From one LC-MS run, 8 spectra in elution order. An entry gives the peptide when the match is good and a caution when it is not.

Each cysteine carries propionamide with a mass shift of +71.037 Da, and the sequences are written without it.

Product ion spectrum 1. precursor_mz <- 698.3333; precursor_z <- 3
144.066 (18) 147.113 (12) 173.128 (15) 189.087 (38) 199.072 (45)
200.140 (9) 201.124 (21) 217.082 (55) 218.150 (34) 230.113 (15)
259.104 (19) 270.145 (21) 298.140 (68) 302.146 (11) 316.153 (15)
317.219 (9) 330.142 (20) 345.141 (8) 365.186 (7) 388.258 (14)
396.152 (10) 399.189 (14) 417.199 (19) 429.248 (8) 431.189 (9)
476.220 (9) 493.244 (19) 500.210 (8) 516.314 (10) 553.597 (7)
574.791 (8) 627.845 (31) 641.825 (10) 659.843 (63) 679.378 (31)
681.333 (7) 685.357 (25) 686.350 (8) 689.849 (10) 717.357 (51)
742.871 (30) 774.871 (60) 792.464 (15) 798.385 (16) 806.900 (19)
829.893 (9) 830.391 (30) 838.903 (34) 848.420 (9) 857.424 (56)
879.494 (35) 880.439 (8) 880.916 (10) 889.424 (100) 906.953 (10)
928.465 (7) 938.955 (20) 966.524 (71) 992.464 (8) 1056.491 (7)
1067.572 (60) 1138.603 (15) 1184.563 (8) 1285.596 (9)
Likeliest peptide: DTVTQDN[Deamidated]GIRPSSLDQM[Oxidation]AK
Match confidence: 99%
Bonds covered: 13 of 18; Protein: Trifunctional enzyme subunit beta, mitochondrial (HADHB, O46629); Residues whose order the peaks leave open: D1-T2, G8-I9, P11-S12, S13-D15
Peak assignments:
144.066 (18)[none] 147.113 (12)[y1] 173.128 (15)[none] 189.087 (38)[a2] 199.072 (45)[b2-H2O]
200.140 (9)[y2-H2O] 201.124 (21)[y2-NH3] 217.082 (55)[b2] 218.150 (34)[y2] 230.113 (15)[internal TQ]
259.104 (19)[none] 270.145 (21)[none] 298.140 (68)[b3-H2O] 302.146 (11)[none] 316.153 (15)[b3]
317.219 (9)[none] 330.142 (20)[none] 345.141 (8)[internal TQD] 365.186 (7)[y3] 388.258 (14)[none]
396.152 (10)[none] 399.189 (14)[b4-H2O] 417.199 (19)[b4] 429.248 (8)[y4-CH4SO] 431.189 (9)[none]
476.220 (9)[y4-NH3] 493.244 (19)[y4] 500.210 (8)[none] 516.314 (10)[none] 553.597 (7)[none]
574.791 (8)[y10++] 627.845 (31)[y12-CH4SO++] 641.825 (10)[none] 659.843 (63)[y12++] 679.378 (31)[none]
681.333 (7)[none] 685.357 (25)[y13-CH4SO++] 686.350 (8)[none] 689.849 (10)[none] 717.357 (51)[y13++]
742.871 (30)[y14-CH4SO++] 774.871 (60)[y14++] 792.464 (15)[none] 798.385 (16)[none] 806.900 (19)[y15-CH4SO++]
829.893 (9)[y15-H2O++] 830.391 (30)[y15-NH3++] 838.903 (34)[y15++] 848.420 (9)[none] 857.424 (56)[y16-CH4SO++]
879.494 (35)[none] 880.439 (8)[none] 880.916 (10)[y16-NH3++] 889.424 (100)[y16++] 906.953 (10)[y17-CH4SO++]
928.465 (7)[none] 938.955 (20)[y17++] 966.524 (71)[none] 992.464 (8)[y9] 1056.491 (7)[none]
1067.572 (60)[none] 1138.603 (15)[none] 1184.563 (8)[none] 1285.596 (9)[b12]

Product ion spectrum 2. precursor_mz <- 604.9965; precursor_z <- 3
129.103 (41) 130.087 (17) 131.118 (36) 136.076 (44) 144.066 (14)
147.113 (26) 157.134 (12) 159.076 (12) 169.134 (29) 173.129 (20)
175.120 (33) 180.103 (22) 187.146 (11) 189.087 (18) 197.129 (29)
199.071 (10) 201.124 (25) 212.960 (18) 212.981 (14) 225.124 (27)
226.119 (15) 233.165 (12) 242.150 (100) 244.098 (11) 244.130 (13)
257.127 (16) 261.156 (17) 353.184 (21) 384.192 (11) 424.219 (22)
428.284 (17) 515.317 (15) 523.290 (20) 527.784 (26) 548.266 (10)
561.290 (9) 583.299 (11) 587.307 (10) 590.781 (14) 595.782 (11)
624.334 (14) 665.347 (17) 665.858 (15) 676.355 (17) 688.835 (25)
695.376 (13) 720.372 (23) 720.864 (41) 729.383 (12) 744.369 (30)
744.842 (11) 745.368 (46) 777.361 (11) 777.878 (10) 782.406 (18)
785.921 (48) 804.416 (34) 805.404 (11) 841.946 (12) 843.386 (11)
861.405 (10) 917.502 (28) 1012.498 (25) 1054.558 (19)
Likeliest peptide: LQIQFQHLQASETLR via the M+1 peak
Match confidence: 99%
Bonds covered: 8 of 14; Protein: A-kinase anchoring protein 9 (AKAP9, A0A3Q1MK49); Residues whose order the peaks leave open: L1-Q2, F5-Q6, A10-L14
Peak assignments:
129.103 (41)[none] 130.087 (17)[none] 131.118 (36)[none] 136.076 (44)[none] 144.066 (14)[none]
147.113 (26)[none] 157.134 (12)[none] 159.076 (12)[none] 169.134 (29)[none] 173.129 (20)[none]
175.120 (33)[y1] 180.103 (22)[none] 187.146 (11)[none] 189.087 (18)[none] 197.129 (29)[none]
199.071 (10)[none] 201.124 (25)[none] 212.960 (18)[none] 212.981 (14)[none] 225.124 (27)[b2-NH3]
226.119 (15)[none] 233.165 (12)[none] 242.150 (100)[b2] 244.098 (11)[none] 244.130 (13)[none]
257.127 (16)[none] 261.156 (17)[none] 353.184 (21)[none] 384.192 (11)[none] 424.219 (22)[none]
428.284 (17)[none] 515.317 (15)[none] 523.290 (20)[none] 527.784 (26)[y9++] 548.266 (10)[none]
561.290 (9)[none] 583.299 (11)[y10-NH3++] 587.307 (10)[y5-H2O] 590.781 (14)[none] 595.782 (11)[none]
624.334 (14)[none] 665.347 (17)[y11++] 665.858 (15)[none] 676.355 (17)[y6] 688.835 (25)[none]
695.376 (13)[none] 720.372 (23)[y12-H2O++] 720.864 (41)[y12-NH3++] 729.383 (12)[y12++] 744.369 (30)[none]
744.842 (11)[none] 745.368 (46)[none] 777.361 (11)[none] 777.878 (10)[none] 782.406 (18)[none]
785.921 (48)[y13++] 804.416 (34)[y7] 805.404 (11)[none] 841.946 (12)[none] 843.386 (11)[none]
861.405 (10)[none] 917.502 (28)[y8] 1012.498 (25)[none] 1054.558 (19)[y9]

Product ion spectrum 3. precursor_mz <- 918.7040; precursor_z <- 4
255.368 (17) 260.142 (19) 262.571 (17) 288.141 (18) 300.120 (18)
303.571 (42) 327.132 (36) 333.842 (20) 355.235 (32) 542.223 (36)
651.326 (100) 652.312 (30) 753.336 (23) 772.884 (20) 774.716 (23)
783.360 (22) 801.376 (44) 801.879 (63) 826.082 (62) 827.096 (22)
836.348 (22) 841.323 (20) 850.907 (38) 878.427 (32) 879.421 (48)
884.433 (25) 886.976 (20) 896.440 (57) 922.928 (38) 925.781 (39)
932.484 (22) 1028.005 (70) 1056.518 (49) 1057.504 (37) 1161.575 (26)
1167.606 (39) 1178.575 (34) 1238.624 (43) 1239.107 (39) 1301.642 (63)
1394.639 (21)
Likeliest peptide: IQIPNDSQPDSPGPLGPISGVGGGEPGSQSEDNALKR via the M+1 peak
Match confidence: 90%
Bonds covered: 13 of 36; Protein: WD repeat-containing protein 81 (WDR81, A0A3S5ZPK5); Residues whose order the peaks leave open: I1-I3, P4-Q8, P9-S11, P12-G13, P14-L15, P17-I18, G23-E25, P26-Q29, S30-R37
Peak assignments:
255.368 (17)[none] 260.142 (19)[none] 262.571 (17)[none] 288.141 (18)[none] 300.120 (18)[internal PDS]
303.571 (42)[none] 327.132 (36)[none] 333.842 (20)[none] 355.235 (32)[b3] 542.223 (36)[none]
651.326 (100)[y12++] 652.312 (30)[none] 753.336 (23)[none] 772.884 (20)[y15++] 774.716 (23)[y24+++]
783.360 (22)[none] 801.376 (44)[y16++] 801.879 (63)[y16++ M+1] 826.082 (62)[y26+++] 827.096 (22)[none]
836.348 (22)[none] 841.323 (20)[none] 850.907 (38)[y17++] 878.427 (32)[b8-H2O] 879.421 (48)[y18++]
884.433 (25)[none] 886.976 (20)[none] 896.440 (57)[b8] 922.928 (38)[y19++] 925.781 (39)[y29+++]
932.484 (22)[y8] 1028.005 (70)[y21++] 1056.518 (49)[y22++] 1057.504 (37)[none] 1161.575 (26)[y24++]
1167.606 (39)[none] 1178.575 (34)[none] 1238.624 (43)[y26++] 1239.107 (39)[none] 1301.642 (63)[y12]
1394.639 (21)[none]

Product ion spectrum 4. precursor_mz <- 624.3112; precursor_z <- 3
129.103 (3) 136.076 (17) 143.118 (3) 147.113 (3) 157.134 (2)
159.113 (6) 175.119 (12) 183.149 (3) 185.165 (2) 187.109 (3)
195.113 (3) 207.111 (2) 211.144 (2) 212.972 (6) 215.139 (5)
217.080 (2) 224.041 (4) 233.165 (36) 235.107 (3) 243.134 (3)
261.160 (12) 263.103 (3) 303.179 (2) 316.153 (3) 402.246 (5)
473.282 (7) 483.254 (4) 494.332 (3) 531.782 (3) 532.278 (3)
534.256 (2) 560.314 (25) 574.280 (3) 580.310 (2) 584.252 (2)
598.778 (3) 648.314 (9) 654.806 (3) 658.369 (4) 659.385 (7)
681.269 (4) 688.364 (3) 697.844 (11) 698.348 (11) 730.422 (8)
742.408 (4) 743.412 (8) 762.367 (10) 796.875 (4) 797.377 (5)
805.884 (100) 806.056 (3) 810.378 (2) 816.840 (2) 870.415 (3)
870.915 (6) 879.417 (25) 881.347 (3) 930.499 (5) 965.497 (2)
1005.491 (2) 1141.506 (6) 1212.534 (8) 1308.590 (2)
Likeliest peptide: IFSEVVEDAEAVSAVQR with a sodium ion in place of a proton (+21.982 Da) (unlocalised)
Match confidence: 90%
Protein: L-serine deaminase (SDSL, A5PKH5)
Peak assignments:
129.103 (3)[none] 136.076 (17)[none] 143.118 (3)[none] 147.113 (3)[none] 157.134 (2)[none]
159.113 (6)[internal VS-CO] 175.119 (12)[y1] 183.149 (3)[none] 185.165 (2)[none] 187.109 (3)[internal VS]
195.113 (3)[none] 207.111 (2)[internal FS-CO] 211.144 (2)[none] 212.972 (6)[none] 215.139 (5)[none]
217.080 (2)[internal SE] 224.041 (4)[none] 233.165 (36)[a2] 235.107 (3)[internal FS] 243.134 (3)[none]
261.160 (12)[b2] 263.103 (3)[none] 303.179 (2)[y2] 316.153 (3)[none] 402.246 (5)[y3]
473.282 (7)[y4] 483.254 (4)[none] 494.332 (3)[none] 531.782 (3)[none] 532.278 (3)[none]
534.256 (2)[y10++] 560.314 (25)[y5] 574.280 (3)[none] 580.310 (2)[none] 584.252 (2)[none]
598.778 (3)[y11++] 648.314 (9)[y12++] 654.806 (3)[none] 658.369 (4)[none] 659.385 (7)[y6]
681.269 (4)[none] 688.364 (3)[none] 697.844 (11)[y13++] 698.348 (11)[y13++ M+1] 730.422 (8)[y7]
742.408 (4)[none] 743.412 (8)[none] 762.367 (10)[y14++] 796.875 (4)[y15-H2O++] 797.377 (5)[y15-NH3++]
805.884 (100)[y15++] 806.056 (3)[none] 810.378 (2)[none] 816.840 (2)[none] 870.415 (3)[y16-H2O++]
870.915 (6)[y16-NH3++] 879.417 (25)[y16++] 881.347 (3)[none] 930.499 (5)[y9] 965.497 (2)[none]
1005.491 (2)[none] 1141.506 (6)[b10] 1212.534 (8)[b11] 1308.590 (2)[none]

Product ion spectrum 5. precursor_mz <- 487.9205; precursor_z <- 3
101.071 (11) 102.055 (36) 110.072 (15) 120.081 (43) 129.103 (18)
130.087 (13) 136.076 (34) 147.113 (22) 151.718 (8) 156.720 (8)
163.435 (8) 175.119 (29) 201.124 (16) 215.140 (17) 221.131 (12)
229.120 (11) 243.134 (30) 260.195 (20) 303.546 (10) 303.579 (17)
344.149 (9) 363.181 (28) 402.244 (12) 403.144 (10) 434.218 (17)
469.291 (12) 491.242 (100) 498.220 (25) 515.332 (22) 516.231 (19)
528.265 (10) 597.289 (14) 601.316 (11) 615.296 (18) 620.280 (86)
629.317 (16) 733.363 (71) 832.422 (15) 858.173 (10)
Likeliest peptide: LSAEDLVLEGAGMR via the M+1 peak
Match confidence: 99%
Bonds covered: 9 of 13; Protein: Laminin subunit gamma-1 (LAMC1, F1MD77); Residues whose order the peaks leave open: L1-S2, A3-D5, G12-M13
Peak assignments:
101.071 (11)[none] 102.055 (36)[E immonium] 110.072 (15)[none] 120.081 (43)[none] 129.103 (18)[none]
130.087 (13)[none] 136.076 (34)[none] 147.113 (22)[none] 151.718 (8)[none] 156.720 (8)[none]
163.435 (8)[none] 175.119 (29)[y1] 201.124 (16)[b2] 215.140 (17)[internal LE-CO] 221.131 (12)[none]
229.120 (11)[internal DL] 243.134 (30)[internal LE] 260.195 (20)[none] 303.546 (10)[none] 303.579 (17)[none]
344.149 (9)[none] 363.181 (28)[y3] 402.244 (12)[none] 403.144 (10)[internal SAED] 434.218 (17)[y4]
469.291 (12)[none] 491.242 (100)[y5] 498.220 (25)[b5-H2O] 515.332 (22)[none] 516.231 (19)[b5]
528.265 (10)[none] 597.289 (14)[none] 601.316 (11)[a6] 615.296 (18)[none] 620.280 (86)[y6]
629.317 (16)[b6] 733.363 (71)[y7] 832.422 (15)[y8] 858.173 (10)[none]

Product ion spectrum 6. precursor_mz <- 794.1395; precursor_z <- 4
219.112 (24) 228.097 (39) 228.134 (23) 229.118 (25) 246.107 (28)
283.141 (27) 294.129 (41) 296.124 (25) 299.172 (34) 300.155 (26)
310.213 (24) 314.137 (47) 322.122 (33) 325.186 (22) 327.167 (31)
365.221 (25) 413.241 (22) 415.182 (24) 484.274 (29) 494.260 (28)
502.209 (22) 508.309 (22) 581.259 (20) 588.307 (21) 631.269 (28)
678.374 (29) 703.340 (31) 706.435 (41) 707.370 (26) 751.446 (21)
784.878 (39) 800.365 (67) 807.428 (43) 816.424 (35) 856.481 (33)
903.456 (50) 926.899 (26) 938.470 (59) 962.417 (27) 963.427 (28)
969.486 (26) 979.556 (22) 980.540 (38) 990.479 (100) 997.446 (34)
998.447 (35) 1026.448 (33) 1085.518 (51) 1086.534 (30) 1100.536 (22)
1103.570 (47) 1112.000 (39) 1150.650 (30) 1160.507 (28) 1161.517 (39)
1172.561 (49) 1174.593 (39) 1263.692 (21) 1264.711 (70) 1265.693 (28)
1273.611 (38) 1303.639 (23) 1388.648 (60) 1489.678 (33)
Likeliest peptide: SGTVPTPLVVGLGAACEVAQQEM[Oxidation]EYDHKR via the M+1 peak
Match confidence: 55%
Peak assignments:
219.112 (24)[none] 228.097 (39)[b3-H2O] 228.134 (23)[none] 229.118 (25)[none] 246.107 (28)[b3]
283.141 (27)[y6+++] 294.129 (41)[none] 296.124 (25)[none] 299.172 (34)[none] 300.155 (26)[none]
310.213 (24)[none] 314.137 (47)[none] 322.122 (33)[none] 325.186 (22)[none] 327.167 (31)[b4-H2O]
365.221 (25)[none] 413.241 (22)[none] 415.182 (24)[none] 484.274 (29)[none] 494.260 (28)[none]
502.209 (22)[none] 508.309 (22)[none] 581.259 (20)[none] 588.307 (21)[none] 631.269 (28)[none]
678.374 (29)[none] 703.340 (31)[none] 706.435 (41)[none] 707.370 (26)[none] 751.446 (21)[none]
784.878 (39)[none] 800.365 (67)[none] 807.428 (43)[none] 816.424 (35)[none] 856.481 (33)[none]
903.456 (50)[none] 926.899 (26)[y14++] 938.470 (59)[none] 962.417 (27)[y15++] 963.427 (28)[none]
969.486 (26)[none] 979.556 (22)[none] 980.540 (38)[none] 990.479 (100)[none] 997.446 (34)[none]
998.447 (35)[none] 1026.448 (33)[y17++] 1085.518 (51)[none] 1086.534 (30)[none] 1100.536 (22)[none]
1103.570 (47)[none] 1112.000 (39)[none] 1150.650 (30)[none] 1160.507 (28)[none] 1161.517 (39)[none]
1172.561 (49)[none] 1174.593 (39)[none] 1263.692 (21)[none] 1264.711 (70)[none] 1265.693 (28)[none]
1273.611 (38)[none] 1303.639 (23)[none] 1388.648 (60)[none] 1489.678 (33)[none]

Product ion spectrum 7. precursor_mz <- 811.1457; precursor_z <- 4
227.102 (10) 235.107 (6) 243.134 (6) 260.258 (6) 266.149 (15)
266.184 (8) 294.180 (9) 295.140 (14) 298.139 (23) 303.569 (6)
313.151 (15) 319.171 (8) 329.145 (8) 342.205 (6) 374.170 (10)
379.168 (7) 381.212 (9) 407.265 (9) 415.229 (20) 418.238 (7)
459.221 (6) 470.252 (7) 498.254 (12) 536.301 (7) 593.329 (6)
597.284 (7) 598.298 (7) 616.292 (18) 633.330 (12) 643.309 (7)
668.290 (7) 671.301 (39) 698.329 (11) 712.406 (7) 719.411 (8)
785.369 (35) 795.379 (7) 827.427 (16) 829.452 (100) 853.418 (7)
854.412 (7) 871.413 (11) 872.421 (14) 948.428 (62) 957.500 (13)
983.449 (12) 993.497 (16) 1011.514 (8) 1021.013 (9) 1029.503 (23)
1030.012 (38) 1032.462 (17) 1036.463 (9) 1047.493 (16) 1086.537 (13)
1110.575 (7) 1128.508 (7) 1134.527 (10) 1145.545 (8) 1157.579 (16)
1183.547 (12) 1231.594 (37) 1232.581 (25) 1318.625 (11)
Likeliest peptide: VTPEAPFEPSQPPVIEGFSPSVYSTSESFK via the M+1 peak
Match confidence: 90%
Bonds covered: 12 of 29; Protein: HIG1 domain family, member 2A (HIGD2A, Q05AT5); Residues whose order the peaks leave open: V1-A5, P6-E8, P9-Q11, P12-S19, S26-E27, F29-K30
Peak assignments:
227.102 (10)[none] 235.107 (6)[none] 243.134 (6)[none] 260.258 (6)[none] 266.149 (15)[none]
266.184 (8)[none] 294.180 (9)[y2] 295.140 (14)[internal PSQ-H2O] 298.139 (23)[internal PEA] 303.569 (6)[none]
313.151 (15)[internal PSQ] 319.171 (8)[none] 329.145 (8)[none] 342.205 (6)[none] 374.170 (10)[internal PFE]
379.168 (7)[none] 381.212 (9)[y3] 407.265 (9)[internal PPVI] 415.229 (20)[none] 418.238 (7)[none]
459.221 (6)[none] 470.252 (7)[none] 498.254 (12)[b5] 536.301 (7)[none] 593.329 (6)[internal PPVIEG]
597.284 (7)[y5] 598.298 (7)[none] 616.292 (18)[y11++] 633.330 (12)[none] 643.309 (7)[none]
668.290 (7)[none] 671.301 (39)[internal PEAPFE] 698.329 (11)[y6] 712.406 (7)[none] 719.411 (8)[none]
785.369 (35)[y7] 795.379 (7)[none] 827.427 (16)[none] 829.452 (100)[none] 853.418 (7)[none]
854.412 (7)[none] 871.413 (11)[b8] 872.421 (14)[b8 M+1] 948.428 (62)[y8] 957.500 (13)[none]
983.449 (12)[none] 993.497 (16)[none] 1011.514 (8)[none] 1021.013 (9)[none] 1029.503 (23)[y19++]
1030.012 (38)[y19++ M+1] 1032.462 (17)[none] 1036.463 (9)[none] 1047.493 (16)[y9] 1086.537 (13)[none]
1110.575 (7)[none] 1128.508 (7)[none] 1134.527 (10)[y10] 1145.545 (8)[none] 1157.579 (16)[none]
1183.547 (12)[b11] 1231.594 (37)[none] 1232.581 (25)[none] 1318.625 (11)[none]

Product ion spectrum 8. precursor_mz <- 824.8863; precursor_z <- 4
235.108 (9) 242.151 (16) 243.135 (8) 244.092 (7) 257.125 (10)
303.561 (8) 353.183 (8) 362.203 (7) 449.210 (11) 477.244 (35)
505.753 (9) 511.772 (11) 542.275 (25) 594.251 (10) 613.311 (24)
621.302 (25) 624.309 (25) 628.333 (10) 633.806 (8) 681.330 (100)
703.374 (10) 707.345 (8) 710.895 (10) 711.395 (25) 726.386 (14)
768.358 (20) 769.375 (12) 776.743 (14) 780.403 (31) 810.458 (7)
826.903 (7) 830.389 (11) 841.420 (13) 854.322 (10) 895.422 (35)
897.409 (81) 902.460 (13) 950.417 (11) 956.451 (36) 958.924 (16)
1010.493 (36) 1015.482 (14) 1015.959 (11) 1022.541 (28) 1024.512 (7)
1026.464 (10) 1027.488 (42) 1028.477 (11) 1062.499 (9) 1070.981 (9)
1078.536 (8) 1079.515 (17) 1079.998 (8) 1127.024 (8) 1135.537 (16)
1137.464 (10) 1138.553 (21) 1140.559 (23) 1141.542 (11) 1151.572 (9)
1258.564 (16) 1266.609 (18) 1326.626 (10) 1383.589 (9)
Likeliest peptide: RFSTEFELQQLEEFKENNMDVGFGSGTR via the M+1 peak
Match confidence: 98%
Bonds covered: 15 of 27; Protein: Aminopeptidase N (ANPEP, P79098); Residues whose order the peaks leave open: R1-E5, E12-K15, E16-N17, G24-R28
Peak assignments:
235.108 (9)[internal FS] 242.151 (16)[internal LQ] 243.135 (8)[internal EL] 244.092 (7)[internal EN] 257.125 (10)[internal QQ]
303.561 (8)[none] 353.183 (8)[none] 362.203 (7)[none] 449.210 (11)[b7++] 477.244 (35)[y5]
505.753 (9)[b8++] 511.772 (11)[none] 542.275 (25)[none] 594.251 (10)[none] 613.311 (24)[none]
621.302 (25)[b5] 624.309 (25)[y6] 628.333 (10)[none] 633.806 (8)[b10++] 681.330 (100)[y7]
703.374 (10)[none] 707.345 (8)[none] 710.895 (10)[none] 711.395 (25)[none] 726.386 (14)[none]
768.358 (20)[b6] 769.375 (12)[none] 776.743 (14)[none] 780.403 (31)[y8] 810.458 (7)[none]
826.903 (7)[none] 830.389 (11)[none] 841.420 (13)[none] 854.322 (10)[none] 895.422 (35)[y9]
897.409 (81)[b7] 902.460 (13)[none] 950.417 (11)[y17-NH3++] 956.451 (36)[none] 958.924 (16)[y17++]
1010.493 (36)[b8] 1015.482 (14)[y18++] 1015.959 (11)[none] 1022.541 (28)[none] 1024.512 (7)[none]
1026.464 (10)[y10] 1027.488 (42)[none] 1028.477 (11)[none] 1062.499 (9)[none] 1070.981 (9)[y19-NH3++]
1078.536 (8)[b17++] 1079.515 (17)[y19++] 1079.998 (8)[none] 1127.024 (8)[b18-NH3++] 1135.537 (16)[b18++]
1137.464 (10)[none] 1138.553 (21)[b9] 1140.559 (23)[none] 1141.542 (11)[none] 1151.572 (9)[none]
1258.564 (16)[b20++] 1266.609 (18)[b10] 1326.626 (10)[none] 1383.589 (9)[y13]

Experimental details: Taxon: Bos taurus. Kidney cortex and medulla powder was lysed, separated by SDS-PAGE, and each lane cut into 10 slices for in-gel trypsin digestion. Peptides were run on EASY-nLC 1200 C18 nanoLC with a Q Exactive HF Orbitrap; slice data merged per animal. The sample: strain: German Holstein; material: kidney cortex and medulla; medium: total mixed ration, 15% crude protein. Cleavage enzyme: trypsin. The data come from Q Exactive HF.